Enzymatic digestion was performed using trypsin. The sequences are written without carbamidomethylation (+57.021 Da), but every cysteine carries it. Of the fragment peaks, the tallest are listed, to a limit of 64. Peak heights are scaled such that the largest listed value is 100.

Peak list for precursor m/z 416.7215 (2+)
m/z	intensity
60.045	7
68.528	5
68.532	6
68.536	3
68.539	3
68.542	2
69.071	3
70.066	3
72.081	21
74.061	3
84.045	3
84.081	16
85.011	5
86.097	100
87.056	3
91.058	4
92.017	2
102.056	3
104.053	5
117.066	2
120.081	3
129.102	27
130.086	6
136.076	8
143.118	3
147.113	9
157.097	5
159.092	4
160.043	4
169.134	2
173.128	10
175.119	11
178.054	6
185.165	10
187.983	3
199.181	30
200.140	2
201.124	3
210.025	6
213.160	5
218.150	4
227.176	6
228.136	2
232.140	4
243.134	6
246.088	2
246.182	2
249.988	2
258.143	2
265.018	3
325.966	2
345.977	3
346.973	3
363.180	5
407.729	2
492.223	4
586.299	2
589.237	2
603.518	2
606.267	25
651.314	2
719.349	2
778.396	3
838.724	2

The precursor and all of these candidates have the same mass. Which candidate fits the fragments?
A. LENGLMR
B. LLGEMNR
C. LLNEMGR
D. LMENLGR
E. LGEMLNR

C. b and y ion matches: 3 for A, 4 for B, 7 for C, 3 for D and 2 for E.

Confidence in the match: confident
What each peak is: 175.119 y1, 232.140 y2, 363.180 y3, 492.223 y4, 606.267 y5, 719.349 y6, 227.176 b2, 589.237 y5-NH3, 199.181 a2, 200.140 internal LN-CO, 228.136 internal LN, 84.045 immonium E-H2O, 86.097 immonium L/I, 87.056 immonium N, 102.056 immonium E, 104.053 immonium M